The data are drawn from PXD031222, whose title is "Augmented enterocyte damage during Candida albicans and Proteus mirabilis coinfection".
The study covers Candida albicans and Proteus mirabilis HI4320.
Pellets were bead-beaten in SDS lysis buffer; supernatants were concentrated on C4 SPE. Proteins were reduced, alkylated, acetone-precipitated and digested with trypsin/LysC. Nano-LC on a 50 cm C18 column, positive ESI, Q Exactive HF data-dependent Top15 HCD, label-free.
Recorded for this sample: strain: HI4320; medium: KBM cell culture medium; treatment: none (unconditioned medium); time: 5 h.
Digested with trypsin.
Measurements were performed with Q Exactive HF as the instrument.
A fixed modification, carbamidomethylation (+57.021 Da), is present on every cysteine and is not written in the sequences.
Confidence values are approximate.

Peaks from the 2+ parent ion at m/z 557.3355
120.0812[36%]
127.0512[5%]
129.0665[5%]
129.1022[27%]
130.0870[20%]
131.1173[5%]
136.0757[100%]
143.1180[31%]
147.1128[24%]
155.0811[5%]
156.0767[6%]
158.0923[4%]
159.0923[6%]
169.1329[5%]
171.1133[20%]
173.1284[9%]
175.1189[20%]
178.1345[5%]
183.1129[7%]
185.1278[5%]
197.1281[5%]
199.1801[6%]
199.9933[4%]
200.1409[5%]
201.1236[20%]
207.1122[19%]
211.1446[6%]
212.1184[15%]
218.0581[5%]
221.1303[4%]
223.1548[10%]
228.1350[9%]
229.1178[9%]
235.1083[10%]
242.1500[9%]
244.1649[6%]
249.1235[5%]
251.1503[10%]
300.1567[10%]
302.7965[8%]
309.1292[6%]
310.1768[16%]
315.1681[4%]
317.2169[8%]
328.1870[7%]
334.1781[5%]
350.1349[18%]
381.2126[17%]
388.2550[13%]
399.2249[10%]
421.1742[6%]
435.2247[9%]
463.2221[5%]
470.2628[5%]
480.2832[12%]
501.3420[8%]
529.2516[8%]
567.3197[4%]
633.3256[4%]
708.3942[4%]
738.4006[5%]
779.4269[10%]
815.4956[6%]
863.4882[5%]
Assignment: LGQNSLLAGIK - 99%
Precursor mass error: +1.0 ppm
Matched intensity: 26%
Cleavages seen: 6 of 10
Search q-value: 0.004
Organism: Proteus mirabilis
Observed mass: 1112.656 Da
Identified fragments: y(1) (147.1128); y(3) (317.2169); y(4) (388.2550); y(5) (501.3420); y(8) (815.4956); b(2) (171.1133); y(1)-H2O (129.1022); y(1)-NH3 (130.0870); b(7)-H2O (708.3942); b(8)-H2O (779.4269); a(2) (143.1180); internal-LAG (242.1500); internal-NSL (315.1681)
Apparently also in the isolation window: VAYADIVAYK/2 at m/z 556.80, with y(2) (310.1768); b(3) (334.1781); y(3) (381.2126); y(4) (480.2832); b(6) (633.3256)